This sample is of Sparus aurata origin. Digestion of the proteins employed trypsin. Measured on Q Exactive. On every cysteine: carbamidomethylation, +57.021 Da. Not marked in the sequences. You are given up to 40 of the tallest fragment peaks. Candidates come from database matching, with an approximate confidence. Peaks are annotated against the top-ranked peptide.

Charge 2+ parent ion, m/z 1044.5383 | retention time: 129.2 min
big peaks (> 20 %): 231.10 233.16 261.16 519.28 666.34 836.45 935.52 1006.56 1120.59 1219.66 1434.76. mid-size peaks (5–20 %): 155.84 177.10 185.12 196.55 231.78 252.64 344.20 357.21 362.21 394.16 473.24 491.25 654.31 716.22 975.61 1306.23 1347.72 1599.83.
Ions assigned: 836.45 y8 | 1120.59 y11 | 233.16 a2 | 1434.76 y14 | 519.28 y5 | 666.34 y6 | 935.52 y9 | 231.10 TE internal | 261.16 b2 | 1219.66 y12 | 1006.56 y10 | 394.16 TEY internal | 344.20 b3-H2O | 1347.72 y13 | 491.25 b4 | 362.21 b3 | 473.24 b4-H2O | 654.31 b5 | 357.21 y3-H2O
Suggested sequence: FITEYSQVNAVGLFGSEVK
Estimated confidence: 0.99
Mods: none
Elemental formula: C96H146N22O30
Calculated monoisotopic mass: 2087.0575 Da
Error: +2.2 ppm
Explained intensity: 85%
Bond coverage: 12 of 18
Source protein: Endoplasmic reticulum resident protein 27 (erp27, A0A671YHN1)
Residues: 126-144
Measured neutral mass: 2087.062 Da